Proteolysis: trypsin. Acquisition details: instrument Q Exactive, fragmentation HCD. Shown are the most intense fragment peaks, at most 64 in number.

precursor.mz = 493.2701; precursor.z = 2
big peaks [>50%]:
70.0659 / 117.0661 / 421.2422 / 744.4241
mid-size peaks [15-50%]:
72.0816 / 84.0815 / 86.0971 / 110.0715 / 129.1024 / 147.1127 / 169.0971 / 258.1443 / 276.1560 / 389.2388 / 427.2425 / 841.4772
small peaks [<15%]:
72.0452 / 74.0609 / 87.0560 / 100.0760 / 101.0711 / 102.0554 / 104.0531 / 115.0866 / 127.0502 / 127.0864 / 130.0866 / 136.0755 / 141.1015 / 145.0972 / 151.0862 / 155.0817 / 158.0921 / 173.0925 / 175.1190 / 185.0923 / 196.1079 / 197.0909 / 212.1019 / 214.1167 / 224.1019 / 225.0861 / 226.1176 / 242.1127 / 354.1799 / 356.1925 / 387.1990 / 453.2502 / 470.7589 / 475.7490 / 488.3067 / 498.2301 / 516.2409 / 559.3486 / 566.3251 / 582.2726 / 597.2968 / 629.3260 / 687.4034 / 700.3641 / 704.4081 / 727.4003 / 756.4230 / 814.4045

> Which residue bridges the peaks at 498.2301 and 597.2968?
Between the peaks lies a gap of 99.0667, matching valine (V), for which the residue mass is 99.0684.

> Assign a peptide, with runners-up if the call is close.
[+57.0215]-SPGGAAVIEK
Chance of being right: 0.85
Alternatives: nothing close

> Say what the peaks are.
147.11 is y1+, 276.16 is y2+, 389.24 is y3+, 488.31 is y4+, 559.35 is y5+, 687.40 is y7+, 744.42 is y8+, 841.48 is y9+, 421.24 is y9++, 242.11 is b2+, 498.23 is b6+, 597.30 is b7+, 129.10 is y1-H2O+, 130.09 is y1-NH3+, 258.14 is y2-H2O+, 727.40 is y8-NH3+, 224.10 is b2-H2O+, 117.07 is a1+, 214.12 is a2+, 127.09 is PG-CO internal, 155.08 is PG internal, 212.10 is PGG internal, 354.18 is PGGAA internal, 70.07 is imm P, 72.08 is imm V, 84.08 is imm K-NH3, 86.10 is imm L/I, 102.06 is imm E

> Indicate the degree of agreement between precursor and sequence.
With a calculated m/z of 493.2693, the error comes to +1.7 ppm.

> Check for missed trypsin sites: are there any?
None were missed.

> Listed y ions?
y1, y2, y3, y4, y5, y7, y8 and y9.